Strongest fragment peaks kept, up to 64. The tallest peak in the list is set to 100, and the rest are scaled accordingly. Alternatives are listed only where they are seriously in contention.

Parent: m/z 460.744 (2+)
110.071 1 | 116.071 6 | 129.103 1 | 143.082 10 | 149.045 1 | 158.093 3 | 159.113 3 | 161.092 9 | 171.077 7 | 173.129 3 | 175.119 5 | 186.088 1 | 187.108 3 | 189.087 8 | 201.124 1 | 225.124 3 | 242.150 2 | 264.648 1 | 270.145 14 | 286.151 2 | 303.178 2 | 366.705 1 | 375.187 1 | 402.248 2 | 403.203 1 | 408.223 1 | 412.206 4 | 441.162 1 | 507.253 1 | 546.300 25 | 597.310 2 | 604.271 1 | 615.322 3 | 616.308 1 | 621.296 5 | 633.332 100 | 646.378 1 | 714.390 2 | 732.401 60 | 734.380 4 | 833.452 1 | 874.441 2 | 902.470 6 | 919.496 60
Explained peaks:
y1-17 158.093
int. VS-28 159.113
a2 161.092
b2-18 171.077
int. TV-28 173.129
y1 175.119
int. VS 187.108
b2 189.087
int. TV 201.124
y5-18^2 264.648
b3-18 270.145
y2-17 286.151
y2 303.178
y7^2 366.705
b4 375.187
y3 402.248
y8-18^2 408.223
y5 546.300
y6-18 615.322
y6-17 616.308
y6 633.332
y7-18 714.390
y7 732.401
y8 833.452
Rank 1: STVSSGVQR (high, 99%)
Chemical formula: C36H65N13O15; Theoretical neutral mass: 919.4723 Da; Share of listed intensity explained: 69%; From protein: CLIP-associating protein 2 (CLASP2, O75122); Location: 474-482; Order taken from the database: S5-G6

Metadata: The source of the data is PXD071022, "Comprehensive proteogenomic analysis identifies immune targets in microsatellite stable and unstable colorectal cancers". The sample was taken from Homo sapiens. Experimental condition: material: primary tumor tissue (colon); clinical group: colorectal adenocarcinoma; extract: HLA class I peptides (W6/32 immunoprecipitation). These peptides were analyzed without prior protease digestion. For these measurements the instrument was Orbitrap Ascend.